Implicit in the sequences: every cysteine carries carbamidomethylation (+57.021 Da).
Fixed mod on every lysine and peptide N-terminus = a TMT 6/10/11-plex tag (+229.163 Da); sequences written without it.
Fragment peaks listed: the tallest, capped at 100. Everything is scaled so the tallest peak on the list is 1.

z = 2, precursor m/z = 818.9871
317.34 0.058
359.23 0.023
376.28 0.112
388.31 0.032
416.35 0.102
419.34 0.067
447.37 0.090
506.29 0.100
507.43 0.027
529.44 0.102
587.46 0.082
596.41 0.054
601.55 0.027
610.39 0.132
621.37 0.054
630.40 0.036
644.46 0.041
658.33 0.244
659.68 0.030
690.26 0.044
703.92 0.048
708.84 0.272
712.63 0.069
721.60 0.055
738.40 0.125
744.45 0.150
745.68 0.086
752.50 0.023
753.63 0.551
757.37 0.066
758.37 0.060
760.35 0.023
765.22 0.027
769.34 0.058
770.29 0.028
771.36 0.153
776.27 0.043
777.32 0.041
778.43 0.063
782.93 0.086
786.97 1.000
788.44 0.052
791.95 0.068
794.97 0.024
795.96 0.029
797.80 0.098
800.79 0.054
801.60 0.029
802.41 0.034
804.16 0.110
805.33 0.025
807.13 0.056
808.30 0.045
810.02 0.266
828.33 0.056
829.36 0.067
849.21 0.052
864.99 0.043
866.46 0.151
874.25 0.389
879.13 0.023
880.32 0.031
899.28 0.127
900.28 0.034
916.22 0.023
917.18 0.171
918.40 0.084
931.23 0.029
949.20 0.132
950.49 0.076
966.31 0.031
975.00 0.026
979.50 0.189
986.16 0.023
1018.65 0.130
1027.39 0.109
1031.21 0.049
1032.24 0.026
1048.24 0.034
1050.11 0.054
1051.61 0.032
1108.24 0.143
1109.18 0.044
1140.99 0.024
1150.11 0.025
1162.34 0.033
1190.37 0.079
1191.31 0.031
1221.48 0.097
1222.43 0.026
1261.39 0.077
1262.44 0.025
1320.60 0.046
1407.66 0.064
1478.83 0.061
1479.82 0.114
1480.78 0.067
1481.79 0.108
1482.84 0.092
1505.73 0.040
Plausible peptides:
1. SVIELQQYAK	secure
Modifications: only the fixed ones; Elemental formula: C69[13C]8H127N15[15N]2O21; Theoretical neutral mass: 1635.9602 Da; Mass error: -0.3 ppm; Bonds covered: 9 of 9; Protein match: Microprocessor complex subunit DGCR8 (DGCR8, Q8WYQ5); Residues: 714-723; Residues whose order the peaks leave open: none
Peaks accounted for:
753.63 b5-H2O
810.02 precursor-H2O^2+
658.33 b4
979.50 y6
771.36 b5
866.46 y5
610.39 y3
899.28 b6
738.40 y4
376.28 y1
1027.39 b7
416.35 b2
529.44 b3
1221.48 y8
447.37 y2
317.34 b1
1320.60 y9
630.40 a4
900.28 b6 isotope
388.31 a2
1222.43 y8 isotope
359.23 y1-NH3

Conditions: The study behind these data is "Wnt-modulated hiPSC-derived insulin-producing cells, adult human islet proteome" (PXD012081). In terms of species, the sample is from Homo sapiens. The sample: run type: fraction series; material: hiPSC-derived pancreatic endocrine cells and adult pancreatic islets (mixed in TMT pool); extract: basic pH reversed-phase peptide fraction. The digest was prepared with trypsin. Spectra from Orbitrap Fusion, fragmentation method CID. Fragments were measured at unit resolution, so match them within 0.5 m/z.